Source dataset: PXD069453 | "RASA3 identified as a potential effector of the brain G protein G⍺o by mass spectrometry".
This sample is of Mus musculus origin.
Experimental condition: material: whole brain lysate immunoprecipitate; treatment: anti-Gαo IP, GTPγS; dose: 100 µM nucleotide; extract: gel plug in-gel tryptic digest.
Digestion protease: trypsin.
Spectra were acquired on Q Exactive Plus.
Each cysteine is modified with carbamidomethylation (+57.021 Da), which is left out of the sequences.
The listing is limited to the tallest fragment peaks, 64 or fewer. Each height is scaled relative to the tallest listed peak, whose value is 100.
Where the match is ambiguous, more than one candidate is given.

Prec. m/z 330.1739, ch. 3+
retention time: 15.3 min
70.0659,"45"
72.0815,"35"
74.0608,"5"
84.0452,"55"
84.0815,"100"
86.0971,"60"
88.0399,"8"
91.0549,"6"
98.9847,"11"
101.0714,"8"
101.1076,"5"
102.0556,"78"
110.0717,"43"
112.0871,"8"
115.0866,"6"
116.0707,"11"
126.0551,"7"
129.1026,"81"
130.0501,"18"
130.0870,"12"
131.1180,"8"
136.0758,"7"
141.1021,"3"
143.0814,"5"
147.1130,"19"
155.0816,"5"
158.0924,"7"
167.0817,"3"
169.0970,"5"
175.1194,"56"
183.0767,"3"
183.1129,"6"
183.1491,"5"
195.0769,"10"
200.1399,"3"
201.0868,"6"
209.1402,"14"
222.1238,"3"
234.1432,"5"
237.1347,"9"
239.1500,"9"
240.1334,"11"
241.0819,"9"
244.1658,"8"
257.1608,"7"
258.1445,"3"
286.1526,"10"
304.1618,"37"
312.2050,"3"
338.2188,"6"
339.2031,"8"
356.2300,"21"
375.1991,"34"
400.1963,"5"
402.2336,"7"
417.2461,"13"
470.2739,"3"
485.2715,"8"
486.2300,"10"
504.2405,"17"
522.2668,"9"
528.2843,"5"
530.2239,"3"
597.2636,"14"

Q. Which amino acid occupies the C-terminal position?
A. Arginine (R)

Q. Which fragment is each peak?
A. 72.0815 -> immonium V, 84.0452 -> immonium E-H2O, 84.0815 -> immonium K-NH3, 101.0714 -> immonium Q, 101.1076 -> a1, 102.0556 -> immonium E, 112.0871 -> immonium R-NH3, 158.0924 -> y1-NH3, 175.1194 -> y1, 239.1500 -> b2-H2O, 240.1334 -> b2-NH3, 257.1608 -> b2, 286.1526 -> y2-H2O, 304.1618 -> y2, 338.2188 -> b3-H2O, 339.2031 -> b3-NH3, 356.2300 -> b3, 375.1991 -> y3, 485.2715 -> b4, 486.2300 -> y4-H2O, 504.2405 -> y4

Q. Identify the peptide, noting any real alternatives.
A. KQVEEAER
Conf.: 99%

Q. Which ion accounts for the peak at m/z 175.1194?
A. The ion at m/z 175.1194 is y1, corresponding to the last residue (R), charge 1+.